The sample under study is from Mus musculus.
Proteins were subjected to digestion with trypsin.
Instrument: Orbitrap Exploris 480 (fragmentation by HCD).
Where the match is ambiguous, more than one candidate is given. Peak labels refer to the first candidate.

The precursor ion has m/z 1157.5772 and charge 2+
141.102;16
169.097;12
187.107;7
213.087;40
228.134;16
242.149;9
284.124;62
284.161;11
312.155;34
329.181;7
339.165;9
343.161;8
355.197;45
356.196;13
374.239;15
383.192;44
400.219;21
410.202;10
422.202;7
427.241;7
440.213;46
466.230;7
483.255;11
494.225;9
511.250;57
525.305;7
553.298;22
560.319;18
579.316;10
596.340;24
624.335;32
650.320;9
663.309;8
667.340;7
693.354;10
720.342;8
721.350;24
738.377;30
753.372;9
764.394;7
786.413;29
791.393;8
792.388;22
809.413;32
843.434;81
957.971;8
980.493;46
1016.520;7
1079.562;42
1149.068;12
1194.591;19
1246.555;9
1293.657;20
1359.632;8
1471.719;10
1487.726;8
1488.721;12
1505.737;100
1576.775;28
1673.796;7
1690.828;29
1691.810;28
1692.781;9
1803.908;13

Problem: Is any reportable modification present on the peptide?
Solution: None.

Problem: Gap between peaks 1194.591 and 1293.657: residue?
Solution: The residue matching the gap of 99.066 is valine (V), residue mass 99.068.

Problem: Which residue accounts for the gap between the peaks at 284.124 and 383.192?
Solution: The residue mass of valine (V) is 99.068, which matches the gap of 99.068.

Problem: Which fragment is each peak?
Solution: 141.102 a2 | 169.097 b2 | 213.087 int. PD | 228.134 int. VQ | 242.149 int. QL | 284.124 b3 | 312.155 int. PDV | 343.161 int. DVQ | 355.197 a4 | 374.239 y3 | 383.192 b4 | 440.213 int. PDVQ | 483.255 a5 | 494.225 b5-NH3 | 511.250 b5 | 553.298 int. PDVQL | 560.319 y4 | 596.340 a6 | 624.335 b6 | 663.309 int. PDVDVH | 667.340 int. PDVQLN | 721.350 b7-NH3 | 738.377 b7 | 753.372 y13 2+ | 786.413 y6 | 792.388 b8-NH3 | 809.413 b8 | 843.434 y7 | 957.971 y17-NH3 2+ | 980.493 y8 | 1079.562 y9 | 1149.068 precursor-NH3 2+ | 1194.591 y10 | 1293.657 y11 | 1471.719 b14 | 1487.726 y13-H2O | 1488.721 y13-NH3 | 1505.737 y13 | 1576.775 y14 | 1673.796 y15-NH3 | 1690.828 y15 | 1803.908 y16

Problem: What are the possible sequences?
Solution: {"APDVQLNAPDVDVHGPEWNLK": "99%"}

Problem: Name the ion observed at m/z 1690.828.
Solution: At m/z 1690.828 the ion is y15, which denotes the last 15 residues (NAPDVDVHGPEWNLK), charge 1+.

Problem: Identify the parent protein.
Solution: AHNAK nucleoprotein (Ahnak, E9Q616), residues 3181 to 3201.